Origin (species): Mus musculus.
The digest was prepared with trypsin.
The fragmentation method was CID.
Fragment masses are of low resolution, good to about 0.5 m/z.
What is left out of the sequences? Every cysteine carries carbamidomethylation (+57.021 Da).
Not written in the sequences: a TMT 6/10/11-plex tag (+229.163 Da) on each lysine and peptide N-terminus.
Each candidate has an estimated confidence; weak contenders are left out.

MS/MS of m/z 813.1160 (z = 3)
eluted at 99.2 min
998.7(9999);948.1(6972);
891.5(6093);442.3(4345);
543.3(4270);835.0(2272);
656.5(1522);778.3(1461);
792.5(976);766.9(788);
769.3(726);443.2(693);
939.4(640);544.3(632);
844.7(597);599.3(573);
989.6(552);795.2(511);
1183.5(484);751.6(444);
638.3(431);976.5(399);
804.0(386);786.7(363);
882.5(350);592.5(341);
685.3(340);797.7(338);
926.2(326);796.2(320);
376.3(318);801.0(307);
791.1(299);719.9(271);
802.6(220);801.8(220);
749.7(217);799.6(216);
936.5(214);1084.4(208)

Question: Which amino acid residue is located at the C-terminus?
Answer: Arginine (R)

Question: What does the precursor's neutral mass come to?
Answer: Evaluating 3 × (m/z − 1.00728) gives 2436.326 Da.

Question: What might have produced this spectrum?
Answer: QQLPDCIVGEEGLILTPLGR
Estimated confidence: very high, 99%
Other possibilities: none found

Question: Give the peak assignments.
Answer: 998.7 (b16²⁺), 948.1 (b15²⁺), 891.5 (b14²⁺), 442.3 (y4), 543.3 (y5), 835.0 (b13²⁺), 656.5 (y6), 778.3 (b12²⁺), 443.2 (y4 iso1), 544.3 (y5 iso1), 1183.5 (b8), 638.3 (y6-H2O), 976.5 (y18²⁺), 685.3 (b10²⁺), 1084.4 (b7)